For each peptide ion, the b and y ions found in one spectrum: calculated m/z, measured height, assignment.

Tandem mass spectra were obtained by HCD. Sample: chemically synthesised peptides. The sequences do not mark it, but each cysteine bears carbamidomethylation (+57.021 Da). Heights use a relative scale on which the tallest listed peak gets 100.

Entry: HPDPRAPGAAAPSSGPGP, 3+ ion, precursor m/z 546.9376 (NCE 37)
116.071  99 <y1>; 173.092  63 <y2>
224.103  3 <b4^2>; 235.119  35 <b2>
270.145  100 <y3>; 327.166  17 <y4>
350.146  37 <b3>; 450.228  10 <b9^2>
485.746  28 <b10^2>; 521.265  94 <b11^2>
569.791  11 <b12^2>; 613.307  14 <b13^2>
656.823  8 <b14^2>; 685.334  35 <b15^2>
762.371  8 <b17^2>; 899.448  3 <b9>
970.485  8 <b10>; 1041.522  31 <b11>

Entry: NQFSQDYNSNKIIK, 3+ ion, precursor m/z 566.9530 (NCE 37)
147.113  100 <y1>; 187.144  2 <y3^2>
243.109  76 <b2>; 260.197  61 <y2>
373.281  22 <y3>; 390.177  20 <b3>
408.751  7 <y7^2>; 490.282  13 <y8^2>
501.376  14 <y4>; 547.796  14 <y9^2>
611.825  5 <y10^2>; 615.419  12 <y5>
655.341  26 <y11^2>; 702.451  40 <y6>
728.875  5 <y12^2>; 792.904  2 <y13^2>
816.494  45 <y7>; 979.557  25 <y8>
1094.584  33 <y9>; 1309.675  4 <y11>

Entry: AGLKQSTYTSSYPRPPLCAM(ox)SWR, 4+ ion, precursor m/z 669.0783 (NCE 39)
129.066  20 <b2>; 175.119  100 <y1>
242.150  22 <b3>; 361.198  18 <y2>
370.245  12 <b4>; 448.230  16 <y3>
498.303  37 <b5>; 567.265  21 <y9^2>
585.336  9 <b6>; 644.314  9 <b12^2>
666.303  10 <y5>; 686.383  48 <b7>
693.842  84 <y11^2>; 775.374  19 <y12^2>
818.890  23 <y13^2>; 849.446  23 <b8>
862.406  27 <y14^2>; 1133.523  21 <y9>

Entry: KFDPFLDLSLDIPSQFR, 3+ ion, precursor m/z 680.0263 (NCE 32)
175.119  3 <y1>; 276.171  1 <b2>
317.669  20 <y5^2>; 322.187  2 <y2>
374.211  1 <y6^2>; 374.705  1 <b6^2>
391.198  8 <b3>; 432.219  1 <b7^2>
450.246  2 <y3>; 488.250  1 <b4>
488.267  1 <y8^2>; 488.761  1 <b8^2>
532.277  2 <b9^2>; 537.278  10 <y4>
634.331  100 <y5>; 646.332  1 <b11^2>
747.415  14 <y6>; 748.403  12 <b6>
862.442  21 <y7>; 863.430  24 <b7>
932.480  1 <b16^2>; 975.526  4 <y8>
976.514  9 <b8>; 1062.558  4 <y9>
1063.546  8 <b9>; 1175.642  1 <y10>
1176.630  1 <b10>; 1290.669  1 <y11>
1291.657  16 <b11>; 1404.741  1 <b12>

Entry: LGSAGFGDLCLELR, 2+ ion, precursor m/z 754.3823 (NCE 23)
171.113  7 <b2>; 175.119  15 <y1>
258.145  14 <b3>; 288.203  19 <y2>
329.182  14 <b4>; 386.203  12 <b5>
417.246  14 <y3>; 488.250  4 <y8^2>
530.330  12 <y4>; 533.272  22 <b6>
561.784  6 <y9^2>; 590.293  15 <b7>
590.295  15 <y10^2>; 625.814  25 <y11^2>
669.330  35 <y12^2>; 690.360  24 <y5>
697.840  18 <y13^2>; 705.320  10 <b8>
803.444  23 <y6>; 818.404  5 <b9>
918.471  19 <y7>; 975.493  100 <y8>
978.435  4 <b10>; 1091.519  3 <b11>
1122.561  38 <y9>; 1179.583  66 <y10>
1220.562  6 <b12>; 1250.620  10 <y11>
1333.646  3 <b13>; 1337.652  4 <y12>
1394.673  3 <y13>

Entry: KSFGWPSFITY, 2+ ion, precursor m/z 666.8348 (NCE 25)
182.081  34 <y1>; 216.134  2 <b2>
283.129  95 <y2>; 396.213  4 <y3>
420.224  4 <b4>; 469.232  2 <b8^2>
525.774  4 <b9^2>; 543.281  2 <y4>
576.298  27 <b10^2>; 606.303  54 <b5>
630.313  2 <y5>; 703.356  3 <b6>
727.366  36 <y6>; 790.388  5 <b7>
913.445  2 <y7>; 937.457  43 <b8>
1050.541  100 <b9>; 1151.588  22 <b10>

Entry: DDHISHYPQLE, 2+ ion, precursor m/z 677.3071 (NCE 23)
148.060  5 <y1>; 261.145  17 <y2>
368.120  12 <b3>; 389.203  2 <y3>
434.683  4 <b7^2>; 481.204  10 <b4>
483.209  3 <b8^2>; 486.256  38 <y4>
547.239  100 <b9^2>; 562.280  15 <y9^2>
568.236  3 <b5>; 603.781  69 <b10^2>
619.794  6 <y10^2>; 649.319  10 <y5>
705.295  9 <b6>; 786.378  2 <y6>
868.358  38 <b7>; 873.410  11 <y7>
965.411  2 <b8>; 986.494  5 <y8>
1093.470  16 <b9>; 1206.554  2 <b10>

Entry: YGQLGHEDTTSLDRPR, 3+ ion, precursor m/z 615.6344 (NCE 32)
175.119  3 <y1>; 214.640  12 <y3^2>
221.092  8 <b2>; 272.172  6 <y2>
349.151  23 <b3>; 422.735  1 <y7^2>
428.273  12 <y3>; 462.235  5 <b4>
473.259  16 <y8^2>; 530.773  8 <y9^2>
543.300  2 <y4>; 595.294  18 <y10^2>
656.315  1 <b6>; 663.823  26 <y11^2>
692.334  100 <y12^2>; 743.416  2 <y6>
748.876  55 <y13^2>; 785.358  1 <b7>
812.906  8 <y14^2>; 841.416  28 <y15^2>
900.385  3 <b8>; 945.511  3 <y8>
1060.538  1 <y9>; 1189.581  2 <y10>
1417.623  2 <b13>

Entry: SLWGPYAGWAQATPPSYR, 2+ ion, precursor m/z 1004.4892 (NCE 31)
175.119  6 <y1>; 201.123  3 <b2>
338.182  3 <y2>; 387.203  2 <b3>
425.214  1 <y3>; 444.224  8 <b4>
522.267  7 <y4>; 541.277  1 <b5>
619.320  100 <y5>; 704.340  2 <b6>
720.367  15 <y6>; 775.377  5 <b7>
782.881  7 <y14^2>; 791.405  14 <y7>
811.392  4 <y15^2>; 832.399  3 <b8>
904.431  4 <y16^2>; 919.463  16 <y8>
990.500  26 <y9>; 1018.478  2 <b9>
1089.515  2 <b10>; 1176.580  10 <y10>
1217.574  1 <b11>; 1233.601  35 <y11>
1304.638  11 <y12>; 1467.702  2 <y13>
1564.754  5 <y14>; 1621.776  4 <y15>

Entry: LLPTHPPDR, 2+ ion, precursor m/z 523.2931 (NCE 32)
175.119  11 <y1>; 227.175  9 <b2>
242.629  3 <y4^2>; 311.159  33 <y5^2>
361.683  7 <y6^2>; 387.199  3 <y3>
410.209  100 <y7^2>; 466.751  10 <y8^2>
484.251  67 <y4>; 562.335  2 <b5>
621.310  12 <y5>; 722.358  7 <y6>
819.411  59 <y7>; 871.467  1 <b8>
932.495  1 <y8>